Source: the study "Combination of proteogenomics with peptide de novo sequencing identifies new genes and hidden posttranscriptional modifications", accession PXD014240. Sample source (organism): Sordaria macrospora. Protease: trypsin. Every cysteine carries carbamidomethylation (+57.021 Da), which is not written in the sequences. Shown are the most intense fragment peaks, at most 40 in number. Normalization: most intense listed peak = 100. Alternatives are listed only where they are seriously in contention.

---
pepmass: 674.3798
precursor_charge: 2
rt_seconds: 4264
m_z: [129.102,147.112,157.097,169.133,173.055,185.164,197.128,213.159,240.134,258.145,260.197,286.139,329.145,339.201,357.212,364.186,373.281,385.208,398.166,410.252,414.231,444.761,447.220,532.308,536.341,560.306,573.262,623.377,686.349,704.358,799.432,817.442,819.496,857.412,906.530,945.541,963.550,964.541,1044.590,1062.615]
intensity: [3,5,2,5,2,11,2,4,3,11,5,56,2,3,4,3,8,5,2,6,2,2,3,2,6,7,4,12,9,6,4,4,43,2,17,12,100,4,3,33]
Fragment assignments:
m/z 963.55: y9
m/z 286.14: b3
m/z 1062.62: y10
m/z 906.53: y8
m/z 945.54: y9-H2O
m/z 258.15: a3
m/z 147.11: y1
m/z 385.21: b4
m/z 260.20: y2
m/z 357.21: a4
m/z 129.10: y1-H2O
m/z 444.76: y8-H2O^2
m/z 157.10: internal VG
m/z 173.06: internal GD
Putative peptide: GLDVGILGDTFLK
How sure: 85%
Alternative assignments: anything else, probability 15%
Molecular formula: C62H102N14O19
Monoisotopic mass: 1346.7446 Da
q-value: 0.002
Source protein: Peptidase A1 domain-containing protein (SMACR_08186, A0A8S8ZKI9)
Species: Sordaria macrospora
Measured neutral mass: 1346.745 Da
Cleavage: one end was not made by the enzyme
Residues whose order the peaks leave open: G1-D3, I6-F11